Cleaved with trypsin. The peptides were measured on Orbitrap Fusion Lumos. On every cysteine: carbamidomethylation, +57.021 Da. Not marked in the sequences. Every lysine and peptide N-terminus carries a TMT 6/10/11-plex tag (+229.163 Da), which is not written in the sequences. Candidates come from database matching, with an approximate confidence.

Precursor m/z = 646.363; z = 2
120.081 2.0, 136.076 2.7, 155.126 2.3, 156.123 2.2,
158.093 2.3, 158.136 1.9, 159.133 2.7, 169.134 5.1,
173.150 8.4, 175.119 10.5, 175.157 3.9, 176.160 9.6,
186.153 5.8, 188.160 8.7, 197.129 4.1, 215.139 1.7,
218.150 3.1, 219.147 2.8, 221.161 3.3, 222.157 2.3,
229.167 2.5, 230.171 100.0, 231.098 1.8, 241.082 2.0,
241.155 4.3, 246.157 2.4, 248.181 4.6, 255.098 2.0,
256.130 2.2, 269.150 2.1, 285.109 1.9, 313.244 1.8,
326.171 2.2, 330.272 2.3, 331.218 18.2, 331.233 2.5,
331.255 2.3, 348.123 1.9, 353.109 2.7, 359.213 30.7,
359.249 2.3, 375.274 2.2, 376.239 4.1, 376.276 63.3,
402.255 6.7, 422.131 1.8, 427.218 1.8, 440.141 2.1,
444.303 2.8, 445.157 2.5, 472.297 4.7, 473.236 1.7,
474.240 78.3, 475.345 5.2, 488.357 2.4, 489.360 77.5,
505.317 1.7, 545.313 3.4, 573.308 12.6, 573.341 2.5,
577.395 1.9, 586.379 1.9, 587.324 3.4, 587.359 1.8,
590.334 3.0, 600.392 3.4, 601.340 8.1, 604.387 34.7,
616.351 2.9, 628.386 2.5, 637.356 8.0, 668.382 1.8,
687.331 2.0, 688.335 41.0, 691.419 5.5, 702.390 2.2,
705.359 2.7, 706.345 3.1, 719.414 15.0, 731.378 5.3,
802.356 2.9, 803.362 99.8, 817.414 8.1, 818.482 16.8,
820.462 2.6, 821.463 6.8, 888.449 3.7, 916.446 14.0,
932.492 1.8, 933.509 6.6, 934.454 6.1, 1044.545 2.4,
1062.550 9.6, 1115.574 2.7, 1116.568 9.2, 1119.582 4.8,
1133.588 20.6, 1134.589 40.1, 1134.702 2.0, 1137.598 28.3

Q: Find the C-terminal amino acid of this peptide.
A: K, lysine.

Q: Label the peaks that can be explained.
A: cleaved tag 230.171 | a1 331.218 | b1 359.213 | y1-NH3 359.249 | y1 376.276 | int. DVDD 445.157 | b2 474.240 | y2 489.360 | a3 545.313 | b3 573.308 | y3-H2O 586.379 | y3-NH3 587.359 | y3 604.387 | prec-H2O++ 637.356 | b4 688.335 | y4-NH3 702.390 | y4 719.414 | b5 803.362 | y5 818.482 | a6 888.449 | b6 916.446 | y6 933.509

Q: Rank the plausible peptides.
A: EDVDDIK, probability 99%

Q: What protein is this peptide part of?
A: Synaptosomal-associated protein 47 (Snap47, Q8R570), residues 252 to 258.

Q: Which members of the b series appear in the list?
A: b1, b2, b3, b4, b5 and b6.

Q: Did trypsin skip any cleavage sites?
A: No.

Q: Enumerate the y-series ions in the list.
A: y1, y2, y3, y4, y5 and y6.